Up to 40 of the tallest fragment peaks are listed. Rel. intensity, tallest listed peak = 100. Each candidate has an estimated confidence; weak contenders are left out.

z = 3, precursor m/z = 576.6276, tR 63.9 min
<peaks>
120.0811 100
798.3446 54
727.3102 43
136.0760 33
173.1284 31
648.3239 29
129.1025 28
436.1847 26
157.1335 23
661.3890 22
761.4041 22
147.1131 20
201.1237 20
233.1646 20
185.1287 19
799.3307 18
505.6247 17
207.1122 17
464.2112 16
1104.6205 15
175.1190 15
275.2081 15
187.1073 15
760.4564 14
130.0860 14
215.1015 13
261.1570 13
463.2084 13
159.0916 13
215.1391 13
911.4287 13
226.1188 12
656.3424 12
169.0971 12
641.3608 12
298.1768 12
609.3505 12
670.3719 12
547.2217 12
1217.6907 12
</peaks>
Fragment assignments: 147.1131 [y1 +K], 436.1847 [y3 +C(cam)E], 727.3102 [y5 +YQ], 798.3446 [y6 +A], 911.4287 [y7 +L], 185.1287 [b2 +LA], 670.3719 [b7], 129.1025 [y1-H2O], 130.0860 [y1-NH3], 547.2217 [y4-NH3], 157.1335 [a2], 215.1391 [int(LT)], 120.0811 [imm. F], 136.0760 [imm. Y]
Assignment: LALTAAEFLAYQC(cam)EK (0.99)
Theoretical neutral mass: 1726.8600 Da; Precursor error: +0.6 ppm; Intensity explained: 49%; Bond coverage: 7 of 14; From protein: Vacuolar proton pump subunit B (PSYICH_LOCUS592, A0A9P0CH32); Residues: 263-277

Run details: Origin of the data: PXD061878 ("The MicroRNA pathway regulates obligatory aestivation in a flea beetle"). Biological source: Psylliodes chrysocephalus. Sample details: material: whole body, adult females (pool of 4). The proteins had been digested by trypsin. Acquisition: HCD on Q Exactive.